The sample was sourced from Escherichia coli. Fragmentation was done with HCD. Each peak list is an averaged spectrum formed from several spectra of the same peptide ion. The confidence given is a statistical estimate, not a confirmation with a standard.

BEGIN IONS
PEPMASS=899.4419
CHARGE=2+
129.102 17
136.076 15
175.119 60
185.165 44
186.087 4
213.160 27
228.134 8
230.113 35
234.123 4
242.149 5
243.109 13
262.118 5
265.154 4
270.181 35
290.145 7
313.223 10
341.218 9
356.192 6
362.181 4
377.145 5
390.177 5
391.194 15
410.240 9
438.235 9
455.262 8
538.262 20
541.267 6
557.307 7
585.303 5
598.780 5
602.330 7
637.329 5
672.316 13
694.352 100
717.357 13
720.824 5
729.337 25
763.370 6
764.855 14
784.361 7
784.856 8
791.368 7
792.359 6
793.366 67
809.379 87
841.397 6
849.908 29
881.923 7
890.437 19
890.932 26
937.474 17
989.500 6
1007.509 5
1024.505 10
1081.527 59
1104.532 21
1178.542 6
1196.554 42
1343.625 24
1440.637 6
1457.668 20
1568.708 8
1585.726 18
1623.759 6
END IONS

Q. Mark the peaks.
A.
175.119: y1
185.165: a2
186.087: int. AN
213.160: b2
234.123: int. NF-CO
242.149: int. LGA
243.109: int. GAN
262.118: int. NF
270.181: b3
290.145: y2
313.223: a4
341.218: b4
356.192: int. LGAN
377.145: int. NFD
390.177: int. GANF
391.194: y3
438.235: b5-NH3
455.262: b5
538.262: y4
541.267: y10++
585.303: b6-NH3
598.780: y11++
602.330: b6
637.329: y5
672.316: y12++
694.352: y6
717.357: b7
720.824: y13-NH3++
729.337: y13++
764.855: y14++
784.361: y15-H2O++
784.856: y15-NH3++
791.368: y7-H2O
792.359: y7-NH3
793.366: y15++
809.379: y7
841.397: y16-NH3++
849.908: y16++
890.437: p-H2O++
890.932: p-NH3++
937.474: y8
989.500: b10
1024.505: y9
1081.527: y10
1104.532: b11
1178.542: y11-H2O
1196.554: y11
1343.625: y12
1440.637: y13-NH3
1457.668: y13
1568.708: y15-NH3
1585.726: y15
1623.759: b16

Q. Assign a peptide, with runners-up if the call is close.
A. VLGANFDGSKN(deam)GVFTDR (99%)

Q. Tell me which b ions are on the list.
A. b2, b3, b4, b5, b6, b7, b10, b11 and b16.